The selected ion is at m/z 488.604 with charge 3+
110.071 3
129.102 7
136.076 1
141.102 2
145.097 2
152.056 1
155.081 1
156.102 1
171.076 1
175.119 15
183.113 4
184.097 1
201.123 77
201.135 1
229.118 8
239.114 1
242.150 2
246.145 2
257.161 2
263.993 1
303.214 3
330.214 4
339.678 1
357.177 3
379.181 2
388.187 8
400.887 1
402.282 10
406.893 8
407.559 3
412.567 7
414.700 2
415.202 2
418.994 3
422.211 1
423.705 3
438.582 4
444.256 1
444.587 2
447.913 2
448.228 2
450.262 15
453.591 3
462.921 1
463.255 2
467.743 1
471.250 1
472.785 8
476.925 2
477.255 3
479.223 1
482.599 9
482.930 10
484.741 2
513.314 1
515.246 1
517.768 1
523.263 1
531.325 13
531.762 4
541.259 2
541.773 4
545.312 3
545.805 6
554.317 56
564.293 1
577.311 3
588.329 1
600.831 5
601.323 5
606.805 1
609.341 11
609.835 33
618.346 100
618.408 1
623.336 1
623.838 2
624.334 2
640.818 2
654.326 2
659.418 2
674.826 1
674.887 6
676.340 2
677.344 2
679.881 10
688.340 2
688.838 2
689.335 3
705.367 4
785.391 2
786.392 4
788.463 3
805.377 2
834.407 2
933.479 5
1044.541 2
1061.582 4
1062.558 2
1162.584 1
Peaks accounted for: [(175.119, "y1"), (303.214, "y2"), (402.282, "y3"), (531.325, "y4"), (659.418, "y5"), (330.214, "y5++"), (788.463, "y6"), (472.785, "y7++"), (554.317, "y8++"), (618.346, "y9++"), (412.567, "y9+++"), (674.887, "y10++"), (450.262, "y10+++"), (229.118, "b2"), (357.177, "b3"), (676.340, "b5"), (805.377, "b6"), (933.479, "b7"), (531.762, "b8++"), (513.314, "y4-H2O"), (257.161, "y4-H2O++"), (545.312, "y8-H2O++"), (545.805, "y8-NH3++"), (609.341, "y9-H2O++"), (609.835, "y9-NH3++"), (201.123, "a2"), (482.599, "precursor-H2O+++"), (482.930, "precursor-NH3+++"), (242.150, "internal LQ"), (448.228, "internal QYR"), (577.311, "internal YREK"), (136.076, "immonium Y")]
Matches:
1) DLQYREKEVKR: 99%
PTMs: none; Formula: C63H106N20O20; Intensity explained: 72%; Bond coverage: 10 of 10; From protein: E3 ubiquitin-protein ligase RNF213 (RNF213, Q63HN8); Location: 578-588; Neutral mass: 1462.790 Da; Residues the ladder does not order: none

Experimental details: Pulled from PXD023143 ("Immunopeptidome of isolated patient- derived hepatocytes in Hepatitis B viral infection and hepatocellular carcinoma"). The biological source of the sample is Homo sapiens. Sample conditions: extract: HLA-I bound peptides (immunoprecipitation). Undigested sample; no protease applied. The spectra come from Orbitrap Fusion Lumos, and fragmentation was by HCD.